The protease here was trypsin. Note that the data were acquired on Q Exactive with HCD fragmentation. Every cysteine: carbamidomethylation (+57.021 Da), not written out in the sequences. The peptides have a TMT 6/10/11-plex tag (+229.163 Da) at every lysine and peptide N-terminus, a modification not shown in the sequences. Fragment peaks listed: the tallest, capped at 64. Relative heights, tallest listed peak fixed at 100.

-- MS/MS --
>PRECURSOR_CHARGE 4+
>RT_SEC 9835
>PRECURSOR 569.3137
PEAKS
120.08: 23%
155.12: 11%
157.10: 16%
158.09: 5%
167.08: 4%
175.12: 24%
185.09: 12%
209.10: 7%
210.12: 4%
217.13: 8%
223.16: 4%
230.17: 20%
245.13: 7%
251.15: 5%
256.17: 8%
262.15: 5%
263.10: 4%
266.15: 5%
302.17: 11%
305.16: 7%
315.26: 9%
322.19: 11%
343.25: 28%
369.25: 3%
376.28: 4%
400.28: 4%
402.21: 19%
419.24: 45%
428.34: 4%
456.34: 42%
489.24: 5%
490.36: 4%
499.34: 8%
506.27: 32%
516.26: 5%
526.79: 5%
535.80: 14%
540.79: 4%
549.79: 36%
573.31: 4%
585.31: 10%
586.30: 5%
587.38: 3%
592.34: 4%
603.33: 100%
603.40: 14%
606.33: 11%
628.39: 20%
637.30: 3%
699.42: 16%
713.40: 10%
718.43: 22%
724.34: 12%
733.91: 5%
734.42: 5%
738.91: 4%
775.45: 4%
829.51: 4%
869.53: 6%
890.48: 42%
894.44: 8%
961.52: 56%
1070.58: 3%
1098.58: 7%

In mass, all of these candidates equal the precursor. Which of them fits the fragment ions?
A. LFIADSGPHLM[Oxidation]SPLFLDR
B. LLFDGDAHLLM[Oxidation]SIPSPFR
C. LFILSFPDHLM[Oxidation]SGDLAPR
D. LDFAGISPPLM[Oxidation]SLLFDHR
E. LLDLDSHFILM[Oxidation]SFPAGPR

Result: B, LLFDGDAHLLM[Oxidation]SIPSPFR.

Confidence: 90%
Interpreted peaks: 120.08 [imm F] | 157.10 [internal PS-CO] | 158.09 [y1-NH3] | 167.08 [internal PS-H2O] | 175.12 [y1] | 185.09 [internal PS] | 209.10 [internal AH] | 210.12 [y3 2+] | 223.16 [internal HL-CO] | 230.17 [tag ion] | 245.13 [y4-NH3 2+] | 251.15 [internal HL] | 263.10 [internal FD] | 302.17 [y5 2+] | 305.16 [y2-NH3] | 315.26 [a1] | 322.19 [y2] | 343.25 [b1] | 402.21 [y3-NH3] | 419.24 [y3] | 428.34 [a2] | 456.34 [b2] | 489.24 [y4-NH3] | 506.27 [y4] | 540.79 [b8-H2O 2+] | 549.79 [b8 2+] | 585.31 [y5-H2O] | 586.30 [y5-NH3] | 603.33 [y5] | 606.33 [b9 2+] | 718.43 [b4] | 775.45 [b5] | 890.48 [b6] | 961.52 [b7] | 1070.58 [a8] | 1098.58 [b8]